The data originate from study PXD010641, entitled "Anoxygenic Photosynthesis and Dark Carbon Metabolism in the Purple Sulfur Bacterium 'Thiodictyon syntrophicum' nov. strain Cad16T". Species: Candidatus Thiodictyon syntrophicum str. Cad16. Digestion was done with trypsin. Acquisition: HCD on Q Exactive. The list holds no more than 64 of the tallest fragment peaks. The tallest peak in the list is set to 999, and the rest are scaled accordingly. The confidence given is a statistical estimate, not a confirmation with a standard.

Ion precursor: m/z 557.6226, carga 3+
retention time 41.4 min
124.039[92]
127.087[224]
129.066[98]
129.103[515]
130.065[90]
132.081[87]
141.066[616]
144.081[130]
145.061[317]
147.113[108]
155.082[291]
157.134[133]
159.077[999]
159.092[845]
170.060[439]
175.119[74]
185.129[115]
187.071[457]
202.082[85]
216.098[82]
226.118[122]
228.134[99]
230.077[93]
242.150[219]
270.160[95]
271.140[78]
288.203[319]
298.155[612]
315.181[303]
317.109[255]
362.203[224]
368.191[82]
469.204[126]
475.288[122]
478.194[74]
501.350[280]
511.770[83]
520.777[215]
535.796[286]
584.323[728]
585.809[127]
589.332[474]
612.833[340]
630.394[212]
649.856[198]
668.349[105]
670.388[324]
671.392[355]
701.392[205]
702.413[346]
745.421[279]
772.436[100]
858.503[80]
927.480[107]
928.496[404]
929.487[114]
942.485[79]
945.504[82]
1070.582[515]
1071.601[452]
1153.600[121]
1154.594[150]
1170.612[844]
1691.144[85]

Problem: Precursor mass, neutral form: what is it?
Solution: 1669.846 Da, which is the difference m/z − 1.00728 multiplied by 3.

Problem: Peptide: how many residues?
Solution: Number of residues: 14.

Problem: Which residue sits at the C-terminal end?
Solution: Residue: lysine (K).

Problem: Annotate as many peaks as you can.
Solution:
- y1, 147.113
- y3, 362.203
- y4, 475.288
- y5, 589.332
- y6, 702.413
- y8, 945.504
- y10, 1170.612
- y10^2, 585.809
- y11^2, 649.856
- b2, 187.071
- y1-18, 129.103
- a2, 159.077
- PQNE internal, 469.204
- imm(W), 159.092

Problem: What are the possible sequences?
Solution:
1. GEWKPQNELNLNTK (0.99)

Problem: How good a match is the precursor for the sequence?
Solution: Calc. m/z 557.6214, error +2.1 ppm.

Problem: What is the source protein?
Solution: Protein-export protein SecB (secB, A0A2K8U282), residues 36 to 49.

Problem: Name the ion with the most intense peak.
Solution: That peak, m/z 159.077, is a2: the first 2 residues (GE), charge 1+, minus CO.

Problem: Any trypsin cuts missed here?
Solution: Missed sites: 0.